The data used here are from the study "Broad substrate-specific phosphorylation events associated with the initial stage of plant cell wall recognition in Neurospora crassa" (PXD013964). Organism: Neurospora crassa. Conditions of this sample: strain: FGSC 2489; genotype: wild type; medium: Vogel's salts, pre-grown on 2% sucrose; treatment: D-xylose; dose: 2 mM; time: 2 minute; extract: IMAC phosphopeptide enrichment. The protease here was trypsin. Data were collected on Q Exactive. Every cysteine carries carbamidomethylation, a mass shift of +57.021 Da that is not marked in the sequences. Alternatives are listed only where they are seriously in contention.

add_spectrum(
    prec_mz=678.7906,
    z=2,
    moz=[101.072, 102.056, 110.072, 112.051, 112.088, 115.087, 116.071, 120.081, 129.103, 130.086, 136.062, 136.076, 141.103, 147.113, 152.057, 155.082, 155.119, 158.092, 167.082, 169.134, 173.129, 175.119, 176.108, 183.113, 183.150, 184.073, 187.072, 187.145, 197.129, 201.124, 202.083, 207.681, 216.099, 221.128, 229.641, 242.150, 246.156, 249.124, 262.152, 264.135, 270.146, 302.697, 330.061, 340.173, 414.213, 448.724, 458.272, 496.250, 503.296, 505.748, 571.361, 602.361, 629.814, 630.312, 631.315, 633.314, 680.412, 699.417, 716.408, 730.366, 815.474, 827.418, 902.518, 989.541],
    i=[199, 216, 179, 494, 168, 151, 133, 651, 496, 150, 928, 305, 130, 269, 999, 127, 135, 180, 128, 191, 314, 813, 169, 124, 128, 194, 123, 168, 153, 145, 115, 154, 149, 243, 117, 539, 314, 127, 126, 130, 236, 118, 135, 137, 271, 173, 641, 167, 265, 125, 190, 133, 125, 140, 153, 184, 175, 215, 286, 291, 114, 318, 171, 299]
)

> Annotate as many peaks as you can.
175.119 y1, 262.152 y2, 496.250 y4, 633.314 y5, 730.366 y6, 827.418 y7, 414.213 y7 2+, 249.124 b2, 158.092 y1-NH3, 448.724 y8-H3PO4 2+, 505.748 y9-H3PO4 2+, 221.128 a2, 110.072 immonium H, 112.088 immonium R-NH3, 120.081 immonium F

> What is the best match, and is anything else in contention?
FTNS[+79.9663]PPHSFSR (confident, 99%)

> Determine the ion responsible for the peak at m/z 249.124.
Peak at m/z 249.124, assigned b2: the first 2 residues (FT), charge 1+.